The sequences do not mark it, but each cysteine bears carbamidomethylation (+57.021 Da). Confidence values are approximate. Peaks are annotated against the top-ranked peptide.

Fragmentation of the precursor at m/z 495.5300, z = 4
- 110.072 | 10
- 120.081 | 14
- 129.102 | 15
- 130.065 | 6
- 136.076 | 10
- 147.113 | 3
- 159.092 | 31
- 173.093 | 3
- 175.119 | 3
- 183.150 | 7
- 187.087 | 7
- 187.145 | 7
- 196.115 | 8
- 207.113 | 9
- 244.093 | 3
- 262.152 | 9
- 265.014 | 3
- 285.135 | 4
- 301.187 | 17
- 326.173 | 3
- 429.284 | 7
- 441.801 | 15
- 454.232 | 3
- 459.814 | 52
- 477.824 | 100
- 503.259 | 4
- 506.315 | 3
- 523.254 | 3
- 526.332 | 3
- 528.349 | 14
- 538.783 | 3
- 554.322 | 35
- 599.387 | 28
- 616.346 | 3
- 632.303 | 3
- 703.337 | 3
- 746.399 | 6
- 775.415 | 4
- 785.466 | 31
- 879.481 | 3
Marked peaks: y7 = 785.47 | imm(W) = 159.09 | y6 = 599.39 | y3 = 301.19 | y1-H2O = 129.10 | imm(F) = 120.08 | y5 = 528.35 | imm(H) = 110.07 | y4 = 429.28 | y1 = 147.11
Putative IDs:
1. KLFHPLEQ[Deamidated]SIWAVKGPK 0.55
2. KLFHPLEQSIWAVKGPK picked at isotope +1 0.35
Deamidation and a 13C precursor both add about 1 Da.
Precursor neutral mass: 1978.091 Da

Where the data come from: The origin of the sample is Homo sapiens. Fragmentation by HCD.